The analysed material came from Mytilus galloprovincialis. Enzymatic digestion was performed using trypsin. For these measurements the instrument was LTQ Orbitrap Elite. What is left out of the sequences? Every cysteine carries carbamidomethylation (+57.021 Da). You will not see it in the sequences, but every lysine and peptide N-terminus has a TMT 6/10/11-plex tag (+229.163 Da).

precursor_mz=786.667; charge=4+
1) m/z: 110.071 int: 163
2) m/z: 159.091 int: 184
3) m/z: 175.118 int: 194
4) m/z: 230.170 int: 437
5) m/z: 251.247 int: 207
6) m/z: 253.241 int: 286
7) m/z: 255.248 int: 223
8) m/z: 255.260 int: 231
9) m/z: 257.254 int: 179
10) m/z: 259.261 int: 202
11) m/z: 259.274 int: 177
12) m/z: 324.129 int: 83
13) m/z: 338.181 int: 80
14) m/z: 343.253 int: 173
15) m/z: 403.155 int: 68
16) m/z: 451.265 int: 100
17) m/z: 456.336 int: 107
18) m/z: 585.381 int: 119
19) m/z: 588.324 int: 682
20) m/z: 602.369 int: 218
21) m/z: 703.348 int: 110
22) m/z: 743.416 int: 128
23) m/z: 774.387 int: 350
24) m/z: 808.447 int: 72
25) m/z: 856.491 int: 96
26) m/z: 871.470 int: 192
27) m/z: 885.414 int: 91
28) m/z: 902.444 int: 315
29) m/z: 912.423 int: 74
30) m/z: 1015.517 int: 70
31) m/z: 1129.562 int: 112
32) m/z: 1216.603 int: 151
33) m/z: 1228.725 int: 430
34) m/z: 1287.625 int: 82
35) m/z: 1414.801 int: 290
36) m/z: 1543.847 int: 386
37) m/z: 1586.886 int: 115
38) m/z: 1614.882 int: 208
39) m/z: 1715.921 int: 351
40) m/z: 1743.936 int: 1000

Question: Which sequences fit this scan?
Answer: LLENGDKWEAEIASNLQADHLYR
Confidence: 99%

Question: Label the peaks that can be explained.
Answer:
1743.936: b11+
588.324: y4+
230.170: intact tag
1228.725: b7+
1543.847: b9+
1715.921: a11+
774.387: y6+
902.444: y7+
1414.801: b8+
1614.882: b10+
175.118: y1+
871.470: b6+
159.091: immonium W
343.253: b1+
110.071: immonium H
1216.603: y10+
585.381: b3+
1586.886: a10+
1129.562: y9+
703.348: y5+
456.336: b2+
451.265: y3+
885.414: y7-NH3+
324.129: int(ADH)
338.181: y2+

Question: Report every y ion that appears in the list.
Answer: y1, y2, y3, y4, y5, y6, y7, y9 and y10.